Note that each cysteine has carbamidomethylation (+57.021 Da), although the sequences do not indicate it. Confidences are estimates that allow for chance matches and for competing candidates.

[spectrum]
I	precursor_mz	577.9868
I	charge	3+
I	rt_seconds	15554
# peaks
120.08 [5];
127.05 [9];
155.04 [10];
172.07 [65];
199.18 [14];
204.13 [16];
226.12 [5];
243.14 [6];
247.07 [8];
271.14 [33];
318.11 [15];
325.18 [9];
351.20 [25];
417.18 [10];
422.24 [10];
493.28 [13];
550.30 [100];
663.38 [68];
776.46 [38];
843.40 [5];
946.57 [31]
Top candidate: GNVVDMAVGIIIGAAFGK
Conf.: confident, 99%
Molecular formula: C78H130N20O22S; Precursor error: -0.2 ppm; Share of listed intensity explained: 92%; Cleavages seen: 11 of 17; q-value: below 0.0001; Protein match: Large-conductance mechanosensitive channel (mscL, Q88E23); Taxon: Pseudomonas putida; Precursor neutral mass: 1730.939 Da; Order taken from the database: G1-N2, V4-V8, G17-K18
Ions assigned: 204.13 y2, 351.20 y3, 422.24 y4, 493.28 y5, 550.30 y6, 663.38 y7, 776.46 y8, 946.57 y10, 172.07 b2, 271.14 b3, 843.40 b9, 155.04 b2-NH3, 243.14 a3, 247.07 internal DM, 318.11 internal DMA, 417.18 internal VDMA, 120.08 imm. F

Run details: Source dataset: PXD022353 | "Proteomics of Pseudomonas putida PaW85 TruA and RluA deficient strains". Derived from Pseudomonas putida KT2440. The study asks how loss of the tRNA pseudouridine synthases TruA or RluA changes the proteome of Pseudomonas putida, in relation to an elevated mutation frequency. Wild-type, truA deletion and rluA deletion strains were grown in three independent cultures each to mid-log phase and compared by label-free whole-cell proteomics. Protease: trypsin. Instrument | LTQ Orbitrap XL.